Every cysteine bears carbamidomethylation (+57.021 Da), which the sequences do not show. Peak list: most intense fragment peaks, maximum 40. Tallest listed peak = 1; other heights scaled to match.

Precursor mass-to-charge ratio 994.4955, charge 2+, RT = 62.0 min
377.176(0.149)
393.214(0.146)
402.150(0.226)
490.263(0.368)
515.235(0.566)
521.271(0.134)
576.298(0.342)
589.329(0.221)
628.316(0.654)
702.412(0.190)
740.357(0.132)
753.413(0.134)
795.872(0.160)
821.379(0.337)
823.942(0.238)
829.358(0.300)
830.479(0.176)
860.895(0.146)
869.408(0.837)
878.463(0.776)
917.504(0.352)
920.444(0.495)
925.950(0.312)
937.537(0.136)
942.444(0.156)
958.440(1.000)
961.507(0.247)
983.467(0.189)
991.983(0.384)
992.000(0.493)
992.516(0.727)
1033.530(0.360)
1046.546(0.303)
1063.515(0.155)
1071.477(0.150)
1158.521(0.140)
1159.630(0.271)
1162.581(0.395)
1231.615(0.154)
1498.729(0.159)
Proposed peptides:
1. DPETGETVLESGALVLSDR [99%]
Molecular formula: C83H138N22O34; Precursor mass error: +0.9 ppm; Share of listed intensity explained: 25%; Bonds covered: 9 of 18; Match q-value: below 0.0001
Fragment annotation:
377.176  y3
490.263  y4
589.329  y5
702.412  y6
823.942  y16++
829.358  b8
830.479  y8
917.504  y9
942.444  b9
1046.546  y10
1071.477  b10
1158.521  b11
1159.630  y11
1498.729  b15

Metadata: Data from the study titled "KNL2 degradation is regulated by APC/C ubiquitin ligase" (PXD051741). Sample from Arabidopsis thaliana. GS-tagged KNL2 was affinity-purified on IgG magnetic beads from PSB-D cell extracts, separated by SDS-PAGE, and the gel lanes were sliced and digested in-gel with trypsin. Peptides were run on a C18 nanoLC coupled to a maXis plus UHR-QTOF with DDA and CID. Sample conditions: extract: IgG bead affinity purification, in-gel tryptic digest. Proteins were cut into peptides with trypsin. The instrument used was maXis.